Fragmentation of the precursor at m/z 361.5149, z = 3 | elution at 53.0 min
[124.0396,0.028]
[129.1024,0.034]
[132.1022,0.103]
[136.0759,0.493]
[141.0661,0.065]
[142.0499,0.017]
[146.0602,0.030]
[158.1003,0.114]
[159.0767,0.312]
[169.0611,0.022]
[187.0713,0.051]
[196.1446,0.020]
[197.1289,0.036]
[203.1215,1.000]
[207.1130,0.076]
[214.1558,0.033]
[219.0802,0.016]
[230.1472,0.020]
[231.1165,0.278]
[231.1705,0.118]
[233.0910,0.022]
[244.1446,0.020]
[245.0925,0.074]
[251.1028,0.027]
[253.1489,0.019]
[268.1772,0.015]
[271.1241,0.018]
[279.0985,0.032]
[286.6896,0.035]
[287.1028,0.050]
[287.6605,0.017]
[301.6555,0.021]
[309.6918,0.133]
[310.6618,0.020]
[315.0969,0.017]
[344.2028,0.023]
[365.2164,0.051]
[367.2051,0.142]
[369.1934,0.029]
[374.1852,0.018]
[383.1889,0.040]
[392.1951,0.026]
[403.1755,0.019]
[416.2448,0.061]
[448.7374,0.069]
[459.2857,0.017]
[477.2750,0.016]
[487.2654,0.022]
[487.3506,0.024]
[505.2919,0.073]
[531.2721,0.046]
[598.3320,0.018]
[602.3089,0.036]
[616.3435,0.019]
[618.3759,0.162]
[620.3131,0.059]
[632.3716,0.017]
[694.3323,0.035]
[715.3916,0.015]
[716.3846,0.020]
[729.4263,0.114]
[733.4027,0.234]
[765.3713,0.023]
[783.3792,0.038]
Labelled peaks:
132.1022  y1 +L
618.3759  y5
309.6918  y5(2+)
733.4027  y6 +D
367.2051  y6(2+)
448.7374  y7(2+) +Y
187.0713  b2 +DA
715.3916  y6-H2O
169.0611  b2-H2O
159.0767  a2
403.1755  internal-DMR
416.2448  internal-MRK
531.2721  internal-DMRK
136.0759  imm(Y)
Call: DAYDMRKAL
Chance of being right: 0.99
Theoretical neutral mass: 1081.5226 Da | Matched intensity: 38% | Bond coverage: 4 of 8 | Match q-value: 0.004 | Protein match: N-alpha-acetyltransferase 20 (NAA20, P61599) | Organism: Homo sapiens | Measured neutral mass: 1081.523 Da | Residues whose order the peaks leave open: D1-A2, M5-A8

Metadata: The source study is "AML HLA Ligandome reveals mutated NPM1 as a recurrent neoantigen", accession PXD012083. Taxon: Homo sapiens. The sample: clinical group: acute myeloid leukemia; extract: HLA-bound peptides (immunoprecipitation). Digestion: none; peptides measured without protease treatment. Fragmentation method: HCD.